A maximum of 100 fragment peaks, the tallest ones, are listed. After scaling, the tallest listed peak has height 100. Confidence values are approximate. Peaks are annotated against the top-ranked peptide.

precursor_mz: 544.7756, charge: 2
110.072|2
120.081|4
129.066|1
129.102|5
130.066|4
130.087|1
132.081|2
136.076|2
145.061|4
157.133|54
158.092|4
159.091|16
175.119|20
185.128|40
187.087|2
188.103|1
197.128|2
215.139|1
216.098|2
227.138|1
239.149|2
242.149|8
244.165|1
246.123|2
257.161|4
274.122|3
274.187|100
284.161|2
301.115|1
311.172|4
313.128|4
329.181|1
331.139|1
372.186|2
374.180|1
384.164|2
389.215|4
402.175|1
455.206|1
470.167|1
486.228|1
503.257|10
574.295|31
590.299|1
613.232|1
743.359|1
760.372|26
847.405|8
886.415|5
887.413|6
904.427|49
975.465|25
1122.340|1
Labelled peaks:
- 129.066: int. AG
- 145.061: int. GS
- 157.133: a2
- 158.092: y1-NH3
- 159.091: imm(W)
- 175.119: y1
- 185.128: b2
- 216.098: int. AGS
- 242.149: b3
- 257.161: y2-NH3
- 274.187: y2
- 301.115: int. AND
- 311.172: b4-H2O
- 313.128: int. GSW-H2O
- 329.181: b4
- 331.139: int. GSW
- 372.186: y3-NH3
- 389.215: y3
- 402.175: int. AGSW
- 486.228: y4-NH3
- 503.257: y4
- 574.295: y5
- 760.372: y6
- 847.405: y7
- 886.415: y8-H2O
- 904.427: y8
- 975.465: y9
Potential peptides:
#1 IAGSWANDVR 0.99
PTMs: none
Chemical formula: C47H73N15O15
Calculated monoisotopic mass: 1087.5411 Da
Mass error: -4.0 ppm
Intensity explained: 89%
Backbone bonds with an ion: 9 of 9
Source protein: mRNA export factor RAE1 (RAE1, P78406)
Protein positions: 58-67
Species: Homo sapiens

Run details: The sample material stems from Homo sapiens. Peptide fragmentation: HCD.